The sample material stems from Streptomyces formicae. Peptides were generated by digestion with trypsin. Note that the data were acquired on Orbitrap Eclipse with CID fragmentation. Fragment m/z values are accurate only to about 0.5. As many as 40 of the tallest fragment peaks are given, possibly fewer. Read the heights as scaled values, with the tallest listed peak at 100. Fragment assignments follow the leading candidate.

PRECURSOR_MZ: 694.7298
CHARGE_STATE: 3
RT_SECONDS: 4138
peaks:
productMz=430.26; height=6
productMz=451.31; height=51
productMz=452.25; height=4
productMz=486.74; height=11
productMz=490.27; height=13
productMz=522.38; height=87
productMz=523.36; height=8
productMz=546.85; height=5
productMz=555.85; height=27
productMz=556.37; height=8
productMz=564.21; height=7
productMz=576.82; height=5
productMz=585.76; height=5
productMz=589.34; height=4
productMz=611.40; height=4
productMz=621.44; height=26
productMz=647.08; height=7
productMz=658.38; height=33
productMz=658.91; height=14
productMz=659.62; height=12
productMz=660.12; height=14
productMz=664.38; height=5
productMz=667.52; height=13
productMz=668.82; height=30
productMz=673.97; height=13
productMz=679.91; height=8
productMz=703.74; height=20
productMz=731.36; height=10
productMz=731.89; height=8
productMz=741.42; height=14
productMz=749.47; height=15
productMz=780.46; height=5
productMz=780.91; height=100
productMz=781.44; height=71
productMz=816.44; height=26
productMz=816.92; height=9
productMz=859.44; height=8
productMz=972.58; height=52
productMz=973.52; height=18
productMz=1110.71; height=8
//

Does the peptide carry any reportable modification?
Yes: a TMTpro tag on the N-terminus and a TMTpro tag on K14.

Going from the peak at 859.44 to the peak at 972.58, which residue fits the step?
With a residue mass of 113.08, leucine or isoleucine (L/I) matches the gap of 113.14.

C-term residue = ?
Lysine, i.e. K.

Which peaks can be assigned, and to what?
430.26 b6++; 451.31 y1; 452.25 y1 isotope; 486.74 b7++; 522.38 y2; 523.36 y2 isotope; 546.85 y7-H2O++; 555.85 y7++; 576.82 b9-H2O++; 585.76 b9++; 621.44 y3; 658.38 b10-H2O++; 667.52 b10++; 731.36 b11++; 741.42 y10++; 749.47 y4; 780.91 b12++; 816.44 b13++; 859.44 b6; 972.58 b7; 973.52 b7 isotope; 1110.71 y7

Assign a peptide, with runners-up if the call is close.
[+304.2071]-GPAAEELPTYQVAK[+304.2071]
Probability: 0.99

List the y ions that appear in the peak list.
y1, y2, y3, y4, y7 and y10.

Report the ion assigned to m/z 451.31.
mz=451.31; ion=y1; description=the last residue (K), charge 1+